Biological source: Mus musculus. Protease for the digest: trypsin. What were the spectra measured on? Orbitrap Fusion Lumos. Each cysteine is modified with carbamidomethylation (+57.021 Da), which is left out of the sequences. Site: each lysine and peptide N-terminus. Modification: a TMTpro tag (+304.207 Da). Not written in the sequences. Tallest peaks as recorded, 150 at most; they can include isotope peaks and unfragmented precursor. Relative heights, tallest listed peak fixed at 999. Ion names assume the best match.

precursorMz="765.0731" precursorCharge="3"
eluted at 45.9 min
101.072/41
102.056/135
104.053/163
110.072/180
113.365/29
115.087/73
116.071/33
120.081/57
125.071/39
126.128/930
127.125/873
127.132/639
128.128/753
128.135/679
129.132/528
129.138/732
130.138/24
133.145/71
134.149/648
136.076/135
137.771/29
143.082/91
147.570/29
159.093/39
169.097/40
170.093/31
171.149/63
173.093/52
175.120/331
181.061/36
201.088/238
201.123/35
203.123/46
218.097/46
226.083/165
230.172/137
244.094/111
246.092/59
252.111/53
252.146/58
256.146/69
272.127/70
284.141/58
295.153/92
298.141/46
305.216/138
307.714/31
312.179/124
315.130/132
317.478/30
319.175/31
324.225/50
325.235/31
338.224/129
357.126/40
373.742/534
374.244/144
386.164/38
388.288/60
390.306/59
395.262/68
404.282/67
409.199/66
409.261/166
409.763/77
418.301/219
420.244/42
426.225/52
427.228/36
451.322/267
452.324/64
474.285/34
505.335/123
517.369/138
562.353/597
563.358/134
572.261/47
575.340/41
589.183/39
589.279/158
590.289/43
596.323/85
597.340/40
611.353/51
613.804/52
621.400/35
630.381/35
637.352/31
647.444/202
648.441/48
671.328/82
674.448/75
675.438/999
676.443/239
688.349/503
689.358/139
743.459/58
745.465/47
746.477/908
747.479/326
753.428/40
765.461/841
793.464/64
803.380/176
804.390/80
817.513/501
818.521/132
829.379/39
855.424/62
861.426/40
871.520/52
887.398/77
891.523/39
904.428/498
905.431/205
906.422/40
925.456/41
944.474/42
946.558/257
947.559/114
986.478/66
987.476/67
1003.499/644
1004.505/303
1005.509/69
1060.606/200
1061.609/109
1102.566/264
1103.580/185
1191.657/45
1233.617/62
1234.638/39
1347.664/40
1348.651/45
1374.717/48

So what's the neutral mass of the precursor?
2292.197 Da, the result of (m/z minus 1.00728) times 3.

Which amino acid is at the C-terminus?
Arginine, R.

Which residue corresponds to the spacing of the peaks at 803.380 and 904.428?
Taking the difference yields 101.048, in agreement with threonine (T), residue mass 101.048.

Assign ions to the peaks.
  675.438 b4
  126.128 tag reporter
  746.477 b5
  127.125 tag reporter
  128.128 tag reporter
  129.138 tag reporter
  128.135 tag reporter
  134.149 tag reporter
  1003.499 y8
  127.132 tag reporter
  562.353 b3
  129.132 tag reporter
  688.349 y5
  817.513 b6
  904.428 y7
  175.120 y1
  747.479 b5 iso1
  1004.505 y8 iso1
  1102.566 y9
  946.558 b7
  676.443 b4 iso1
  201.088 internal AE
  418.301 b1
  905.431 y7 iso1
  647.444 a4
  1060.606 b8
  110.072 imm. H
  803.380 y6
  226.083 internal EN-H2O
  104.053 imm. M
  589.279 y4
  689.358 y5 iso1
  305.216 whole tag
  136.076 imm. Y
  102.056 imm. E
  563.358 b3 iso1
  315.130 internal AEN
  818.521 b6 iso1
  312.179 y2
  505.335 b2
  947.559 b7 iso1
  244.094 internal EN
  1061.609 b8 iso1
  295.153 y2-NH3
  143.082 internal AA
  671.328 y5-NH3
  804.390 y6 iso1
  887.398 y7-NH3
  115.087 internal AA-CO
  133.145 tag reporter
  272.127 internal AAE
  1005.509 y8 iso2
  987.476 y8-NH3 iso1
  986.478 y8-NH3
  409.199 y3-NH3
  1233.617 y10
  390.306 a1
  246.092 internal NM
  252.111 internal NH
  173.093 internal AE-CO
  426.225 y3
  572.261 y4-NH3
  218.097 internal NM-CO
  1191.657 b9
  1347.664 y11
  201.123 internal VT
  130.138 tag reporter

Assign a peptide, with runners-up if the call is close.
LSGIAAENMVVTDVYNHR
Confidence: very high